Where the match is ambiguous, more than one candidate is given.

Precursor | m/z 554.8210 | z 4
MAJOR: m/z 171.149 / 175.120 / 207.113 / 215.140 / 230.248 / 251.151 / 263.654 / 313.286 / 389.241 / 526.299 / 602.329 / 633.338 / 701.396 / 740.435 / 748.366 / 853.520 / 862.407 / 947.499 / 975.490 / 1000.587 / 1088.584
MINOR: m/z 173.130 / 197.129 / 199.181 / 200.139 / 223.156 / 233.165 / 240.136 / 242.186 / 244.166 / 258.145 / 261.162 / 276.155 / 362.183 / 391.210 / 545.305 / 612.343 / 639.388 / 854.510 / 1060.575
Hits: {"AYRLEDNIIKFLTIHLEK": 0.99}
PTMs: none; Formula: C103H166N26O28; Calculated monoisotopic mass: 2215.2365 Da; Precursor error: +8.3 ppm; Explained intensity: 70%; Cleavages seen: 13 of 17; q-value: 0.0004; From protein: Small ribosomal subunit protein bS6 (rpsF, A0A0K2G8Z5)
Assigned peaks: int. LT-H2O (197.129) | a2+ (207.113) | int. LT (215.140) | int. IH-CO (223.156) | int. FL-CO (233.165) | int. IK (242.186) | int. IH (251.151) | y2-H2O+ (258.145) | int. FL (261.162) | y4++ (263.654) | y2+ (276.155) | y3+ (389.241) | b3+ (391.210) | y4+ (526.299) | b5+ (633.338) | y5+ (639.388) | y6+ (740.435) | b6+ (748.366) | y7+ (853.520) | b7+ (862.407) | a8+ (947.499) | b8+ (975.490) | y8+ (1000.587) | b9+ (1088.584)

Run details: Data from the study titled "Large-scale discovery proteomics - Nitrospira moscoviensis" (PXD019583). Taxon: Nitrospira moscoviensis. Conditions of this sample: strain: M-1; genome: NZ_CP011801.1; material: cells; medium: NOB mineral salts medium with nitrite; setting: membrane bioreactor, steady state; extract: membrane protein fraction (DDM solubilised). Proteins were cut into peptides with trypsin. Acquisition was done on Q Exactive.